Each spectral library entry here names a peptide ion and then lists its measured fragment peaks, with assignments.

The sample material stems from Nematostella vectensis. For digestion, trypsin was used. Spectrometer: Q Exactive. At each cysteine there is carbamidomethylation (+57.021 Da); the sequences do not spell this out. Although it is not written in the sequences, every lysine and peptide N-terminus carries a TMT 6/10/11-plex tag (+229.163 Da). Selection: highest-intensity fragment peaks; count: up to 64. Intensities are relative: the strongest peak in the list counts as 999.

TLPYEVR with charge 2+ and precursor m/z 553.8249
- mz = 102.055; relInt = 163; assignment = immonium E
- mz = 110.071; relInt = 338
- mz = 112.087; relInt = 82; assignment = immonium R-NH3
- mz = 115.086; relInt = 75
- mz = 116.070; relInt = 94
- mz = 136.075; relInt = 124; assignment = immonium Y
- mz = 140.046; relInt = 516
- mz = 142.097; relInt = 102
- mz = 150.054; relInt = 81
- mz = 158.092; relInt = 265; assignment = y(1)-NH3
- mz = 164.046; relInt = 70
- mz = 167.117; relInt = 83
- mz = 168.065; relInt = 99
- mz = 175.118; relInt = 999; assignment = y(1)
- mz = 176.159; relInt = 174
- mz = 183.148; relInt = 56
- mz = 188.159; relInt = 100
- mz = 195.112; relInt = 86
- mz = 198.086; relInt = 54
- mz = 209.102; relInt = 122
- mz = 230.169; relInt = 668; assignment = cleaved tag
- mz = 246.052; relInt = 54
- mz = 257.159; relInt = 159; assignment = y(2)-NH3
- mz = 261.122; relInt = 75
- mz = 271.180; relInt = 115
- mz = 274.186; relInt = 994; assignment = y(2)
- mz = 276.165; relInt = 170
- mz = 287.190; relInt = 64
- mz = 289.093; relInt = 156
- mz = 303.221; relInt = 98; assignment = a(1)
- mz = 307.104; relInt = 306
- mz = 331.216; relInt = 373; assignment = b(1)
- mz = 343.253; relInt = 70
- mz = 361.207; relInt = 84
- mz = 362.204; relInt = 77
- mz = 370.264; relInt = 80
- mz = 376.274; relInt = 151
- mz = 390.165; relInt = 149; assignment = internal-PYE
- mz = 390.200; relInt = 386
- mz = 416.305; relInt = 112; assignment = a(2)
- mz = 426.290; relInt = 59; assignment = b(2)-H2O
- mz = 428.134; relInt = 62
- mz = 444.300; relInt = 619; assignment = b(2)
- mz = 461.272; relInt = 461
- mz = 462.229; relInt = 127
- mz = 489.233; relInt = 77; assignment = internal-PYEV
- mz = 489.267; relInt = 992
- mz = 586.319; relInt = 111
- mz = 594.333; relInt = 252
- mz = 663.343; relInt = 242; assignment = y(5)
- mz = 676.419; relInt = 86; assignment = a(4)
- mz = 704.414; relInt = 275; assignment = b(4)
- mz = 776.425; relInt = 136; assignment = y(6)
- mz = 792.432; relInt = 141
- mz = 805.461; relInt = 189; assignment = a(5)
- mz = 833.456; relInt = 587; assignment = b(5)
- mz = 877.475; relInt = 142
- mz = 889.486; relInt = 225
- mz = 898.473; relInt = 100
- mz = 931.490; relInt = 73
- mz = 948.512; relInt = 305
- mz = 949.511; relInt = 728
- mz = 969.509; relInt = 79
- mz = 986.538; relInt = 117
P(correct): 98%